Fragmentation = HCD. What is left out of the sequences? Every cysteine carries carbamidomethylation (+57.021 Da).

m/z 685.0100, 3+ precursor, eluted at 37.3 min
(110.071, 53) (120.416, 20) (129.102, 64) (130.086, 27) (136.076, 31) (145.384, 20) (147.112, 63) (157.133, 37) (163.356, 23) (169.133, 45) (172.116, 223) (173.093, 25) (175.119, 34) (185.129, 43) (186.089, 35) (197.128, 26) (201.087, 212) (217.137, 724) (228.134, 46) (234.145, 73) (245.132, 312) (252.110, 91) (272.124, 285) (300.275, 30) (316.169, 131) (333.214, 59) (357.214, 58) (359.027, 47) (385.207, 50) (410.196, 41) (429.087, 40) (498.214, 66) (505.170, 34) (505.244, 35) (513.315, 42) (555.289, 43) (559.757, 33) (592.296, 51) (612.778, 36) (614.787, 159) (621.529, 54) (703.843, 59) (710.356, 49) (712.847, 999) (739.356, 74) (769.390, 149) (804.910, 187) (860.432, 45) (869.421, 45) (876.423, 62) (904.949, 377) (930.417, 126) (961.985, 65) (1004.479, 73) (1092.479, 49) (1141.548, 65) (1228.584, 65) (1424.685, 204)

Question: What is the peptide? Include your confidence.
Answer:
1. MLAEALPVSHGAHFSGDVSK | high, 99%

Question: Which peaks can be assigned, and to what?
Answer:
- 110.07: immonium H
- 129.10: y1-H2O
- 130.09: y1-NH3
- 147.11: y1
- 157.13: internal LA-CO
- 169.13: internal PV-CO
- 173.09: internal AE-CO
- 185.13: internal LA
- 197.13: internal PV
- 201.09: internal AE
- 217.14: a2
- 234.15: y2
- 245.13: b2
- 272.12: internal AEA
- 316.17: b3
- 333.21: y3
- 385.21: internal LAEA
- 592.30: y6
- 614.79: y12++
- 703.84: y14-H2O++
- 712.85: y14++
- 739.36: y7
- 769.39: y15++
- 804.91: y16++
- 860.43: y17-H2O++
- 869.42: y17++
- 876.42: y8
- 904.95: y18++
- 930.42: y9-NH3
- 1004.48: y10
- 1141.55: y11
- 1228.58: y12
- 1424.69: y14

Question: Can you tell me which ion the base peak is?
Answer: The m/z 712.847 peak is y14++, meaning the last 14 residues (PVSHGAHFSGDVSK), charge 2+.

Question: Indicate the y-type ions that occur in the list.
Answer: y1, y2, y3, y6, y7, y8, y10, y11, y12, y14, y15, y16, y17 and y18.

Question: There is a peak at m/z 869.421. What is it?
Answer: m/z 869.421 is identified as y17++, representing the last 17 residues (EALPVSHGAHFSGDVSK), charge 2+.

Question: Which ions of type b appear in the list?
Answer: b2 and b3.